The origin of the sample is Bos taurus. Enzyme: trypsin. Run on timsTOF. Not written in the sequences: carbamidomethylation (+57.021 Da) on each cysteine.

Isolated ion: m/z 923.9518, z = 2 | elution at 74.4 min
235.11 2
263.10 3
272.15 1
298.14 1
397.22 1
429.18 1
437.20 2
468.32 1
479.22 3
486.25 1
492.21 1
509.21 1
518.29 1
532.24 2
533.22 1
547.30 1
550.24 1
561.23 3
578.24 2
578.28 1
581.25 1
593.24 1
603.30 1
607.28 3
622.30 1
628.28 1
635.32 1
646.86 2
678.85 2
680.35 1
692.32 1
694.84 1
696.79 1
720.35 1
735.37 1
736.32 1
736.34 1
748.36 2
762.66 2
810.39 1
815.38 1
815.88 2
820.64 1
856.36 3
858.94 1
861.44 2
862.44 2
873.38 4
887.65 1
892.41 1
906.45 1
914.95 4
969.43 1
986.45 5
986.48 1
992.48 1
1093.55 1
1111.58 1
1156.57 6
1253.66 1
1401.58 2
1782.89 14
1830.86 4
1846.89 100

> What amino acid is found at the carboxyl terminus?
Residue: lysine (K).

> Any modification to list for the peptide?
Yes, the peptide carries oxidation on M14.

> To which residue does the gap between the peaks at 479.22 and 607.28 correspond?
Spacing 128.06 -> glutamine (Q), residue mass 128.06.

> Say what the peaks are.
m/z 479.22: y4
m/z 607.28: y5 +Q
m/z 736.32: y6 +E
m/z 873.38: y7 +H
m/z 986.48: y8 +L
m/z 1156.57: y10 +GL
m/z 635.32: y11^2+ +L
m/z 678.85: y12^2+ +S
m/z 263.10: b2 +DF
m/z 578.24: b5 +IDS
m/z 748.36: b7 +LG
m/z 861.44: b8 +L
m/z 1111.58: b10 +LH
m/z 815.38: b14^2+
m/z 856.36: y7-NH3
m/z 1093.55: b10-H2O
m/z 547.30: b10-H2O^2+
m/z 235.11: a2
m/z 720.35: a7
m/z 914.95: parent-H2O^2+
m/z 1846.89: parent
m/z 815.88: b14^2+ isotope

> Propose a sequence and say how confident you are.
  DFIDSLGLLHEQNM(+15.99)AK	99%

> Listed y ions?
y4, y5, y6, y7, y8, y10, y11 and y12.

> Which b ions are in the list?
b2, b5, b7, b8, b10 and b14.